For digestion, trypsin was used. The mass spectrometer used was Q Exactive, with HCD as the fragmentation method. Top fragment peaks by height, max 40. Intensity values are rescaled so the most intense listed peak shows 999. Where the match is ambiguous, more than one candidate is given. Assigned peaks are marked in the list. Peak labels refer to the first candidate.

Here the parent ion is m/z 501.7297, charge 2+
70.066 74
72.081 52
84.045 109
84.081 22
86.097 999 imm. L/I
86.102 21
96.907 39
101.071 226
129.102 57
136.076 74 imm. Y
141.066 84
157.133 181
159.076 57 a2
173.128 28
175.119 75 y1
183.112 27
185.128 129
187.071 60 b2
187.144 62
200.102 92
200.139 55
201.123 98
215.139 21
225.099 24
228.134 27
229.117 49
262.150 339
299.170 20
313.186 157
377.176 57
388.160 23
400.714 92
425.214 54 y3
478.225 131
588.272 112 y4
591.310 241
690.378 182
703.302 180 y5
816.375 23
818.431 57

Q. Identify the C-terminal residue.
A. It is arginine (R).

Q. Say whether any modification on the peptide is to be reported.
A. None to report.

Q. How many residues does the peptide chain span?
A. Number of residues: 8.

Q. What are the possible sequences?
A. ADIDYSYR
Conf.: 99%
Likely co-fragmented peptide: IAQVLTDSR, 2+, precursor 501.78. Ions: b2 185.128, y2 262.150, b3 313.186, y3 377.176, y4 478.225, y5 591.310, y6 690.378, y7 818.431